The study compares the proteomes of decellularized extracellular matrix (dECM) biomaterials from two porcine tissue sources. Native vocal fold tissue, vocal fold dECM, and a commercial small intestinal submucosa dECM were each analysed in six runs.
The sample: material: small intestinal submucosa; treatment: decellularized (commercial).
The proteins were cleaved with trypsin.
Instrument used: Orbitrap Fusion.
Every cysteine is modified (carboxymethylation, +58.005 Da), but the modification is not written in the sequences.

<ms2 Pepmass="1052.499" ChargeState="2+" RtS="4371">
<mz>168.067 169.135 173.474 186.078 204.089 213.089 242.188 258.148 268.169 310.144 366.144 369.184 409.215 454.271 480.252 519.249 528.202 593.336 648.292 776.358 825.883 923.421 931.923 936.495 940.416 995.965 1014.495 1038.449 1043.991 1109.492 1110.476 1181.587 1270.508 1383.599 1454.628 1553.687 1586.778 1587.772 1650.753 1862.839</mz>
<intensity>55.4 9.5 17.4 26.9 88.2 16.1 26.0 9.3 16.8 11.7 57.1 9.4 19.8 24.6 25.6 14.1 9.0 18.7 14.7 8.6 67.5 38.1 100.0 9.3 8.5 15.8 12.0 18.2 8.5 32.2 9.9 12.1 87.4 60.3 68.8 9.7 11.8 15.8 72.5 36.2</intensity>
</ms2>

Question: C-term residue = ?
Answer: Lysine, K.

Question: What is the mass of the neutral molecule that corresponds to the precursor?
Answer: 2102.983 Da [(m/z − 1.00728) × 2].

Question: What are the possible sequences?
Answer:
1) LKPDPVALCADFQEDEQK - confident

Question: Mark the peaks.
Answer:
  519.249 y4
  648.292 y5
  776.358 y6
  923.421 y7
  1038.449 y8
  1109.492 y9
  1270.508 y10
  1383.599 y11
  1454.628 y12
  1553.687 y13
  1650.753 y14
  825.883 y14^2+
  1862.839 y16
  931.923 y16^2+
  995.965 y17^2+
  242.188 b2
  454.271 b4
  1181.587 b11
  258.148 y2-NH3
  1043.991 prec-NH3^2+
  213.089 internal PD
  268.169 internal PVA
  310.144 internal PDP
  409.215 internal PDPV
  480.252 internal PDPVA
  593.336 internal PDPVAL

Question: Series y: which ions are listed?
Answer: y4, y5, y6, y7, y8, y9, y10, y11, y12, y13, y14, y16 and y17.

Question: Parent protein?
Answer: Albumin (ALB, P08835), residues 139 to 156; the same sequence is also encoded elsewhere (other genes: 26).

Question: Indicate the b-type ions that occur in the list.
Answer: b2, b4 and b11.